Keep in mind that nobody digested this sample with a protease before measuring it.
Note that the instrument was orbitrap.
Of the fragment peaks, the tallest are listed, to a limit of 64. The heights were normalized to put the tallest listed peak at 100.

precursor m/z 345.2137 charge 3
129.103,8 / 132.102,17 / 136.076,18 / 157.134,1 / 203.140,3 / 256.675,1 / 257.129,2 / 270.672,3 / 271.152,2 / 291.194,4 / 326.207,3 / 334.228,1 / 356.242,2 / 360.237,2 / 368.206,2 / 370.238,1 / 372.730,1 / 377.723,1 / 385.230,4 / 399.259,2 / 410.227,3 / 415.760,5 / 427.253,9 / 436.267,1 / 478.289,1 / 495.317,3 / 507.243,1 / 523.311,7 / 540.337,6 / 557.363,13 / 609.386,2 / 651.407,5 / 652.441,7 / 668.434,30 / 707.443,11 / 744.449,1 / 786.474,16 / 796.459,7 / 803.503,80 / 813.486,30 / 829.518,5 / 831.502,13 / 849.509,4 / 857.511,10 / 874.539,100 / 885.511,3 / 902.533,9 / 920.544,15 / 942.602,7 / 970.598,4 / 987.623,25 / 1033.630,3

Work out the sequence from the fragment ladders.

Precursor m/z 345.2137 at 3+ works out to 1032.619 Da neutral mass.

b series (read from the N-terminus; start 1.007, a proton):
b2 271.152: +270.145 = a gap (could be N + R, in either order)
b3 427.253: +156.101 = R
b4 540.337: +113.084 = L/I
b5 668.434: +128.097 = K
b6 831.502: +163.068 = Y
b7 902.533: +71.031 = A
Gap from the last b ion to MH+ - H2O: 113.08 = L/I

From these steps alone: [270.145]RLKYAL. L = Leu or Ile.

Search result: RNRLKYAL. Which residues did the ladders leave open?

The gap of 270.145 is RN, calculated 270.144.
The peptide's calculated mass is 1032.619 Da.

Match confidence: 99%
Annotation:
ion	m/z
y1	132.102
imm. Y	136.076
y2	203.140
b4^2	270.672
b2	271.152
b5-17^2	326.207
a3	399.259
b3-17	410.227
b3	427.253
b4-17	523.311
b4	540.337
b5-17	651.407
b5	668.434
a6	803.503
b6-18	813.486
b6	831.502
a7	874.539
b7-17	885.511
b7	902.533
precursor	1033.630